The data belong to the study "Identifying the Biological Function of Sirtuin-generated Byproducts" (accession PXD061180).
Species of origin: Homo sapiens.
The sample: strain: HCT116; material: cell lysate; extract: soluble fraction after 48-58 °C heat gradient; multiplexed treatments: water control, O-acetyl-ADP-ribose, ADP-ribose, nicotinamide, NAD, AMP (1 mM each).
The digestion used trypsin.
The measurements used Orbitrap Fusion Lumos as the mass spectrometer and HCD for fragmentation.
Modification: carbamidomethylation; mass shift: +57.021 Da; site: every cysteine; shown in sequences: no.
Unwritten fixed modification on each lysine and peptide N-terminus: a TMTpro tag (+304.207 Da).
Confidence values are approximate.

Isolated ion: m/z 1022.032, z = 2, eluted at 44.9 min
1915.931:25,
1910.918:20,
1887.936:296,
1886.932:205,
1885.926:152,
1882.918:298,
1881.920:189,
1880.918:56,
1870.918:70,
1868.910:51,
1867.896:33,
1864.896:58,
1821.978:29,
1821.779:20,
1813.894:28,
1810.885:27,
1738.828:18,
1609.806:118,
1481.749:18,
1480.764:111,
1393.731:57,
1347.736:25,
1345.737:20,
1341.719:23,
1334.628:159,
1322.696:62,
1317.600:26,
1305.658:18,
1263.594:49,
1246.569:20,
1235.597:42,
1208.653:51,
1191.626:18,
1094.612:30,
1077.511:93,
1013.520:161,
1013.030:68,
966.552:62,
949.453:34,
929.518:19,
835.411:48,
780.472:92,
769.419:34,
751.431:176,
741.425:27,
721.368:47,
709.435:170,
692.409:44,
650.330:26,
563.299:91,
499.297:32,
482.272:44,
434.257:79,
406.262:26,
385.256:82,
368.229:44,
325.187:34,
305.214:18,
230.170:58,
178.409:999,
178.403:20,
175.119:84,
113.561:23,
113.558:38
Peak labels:
175.12 → y1
385.26 → y3
499.30 → y4
709.44 → y6
780.47 → y7
966.55 → y8
1094.61 → y9
1208.65 → y10
1322.70 → y11
1393.73 → y12
1480.76 → y13
1609.81 → y14
434.26 → b1
563.30 → b2
650.33 → b3
721.37 → b4
835.41 → b5
949.45 → b6
1077.51 → b7
1263.59 → b8
1334.63 → b9
368.23 → y3-NH3
482.27 → y4-NH3
692.41 → y6-NH3
1191.63 → y10-NH3
1305.66 → y11-NH3
1246.57 → b8-NH3
1317.60 → b9-NH3
1738.83 → b13-NH3
406.26 → a1
1235.60 → a8
1013.03 → parent-H2O 2+
1013.52 → parent-NH3 2+
325.19 → internal PLN
305.21 → tag ion
Shortlist:
1. EESANNQWAPLNPIR | 0.99
Formula: C83[13C]7H140N24[15N]2O28
Share of listed intensity explained: 42%
Species: Homo sapiens
Observed mass: 2042.049 Da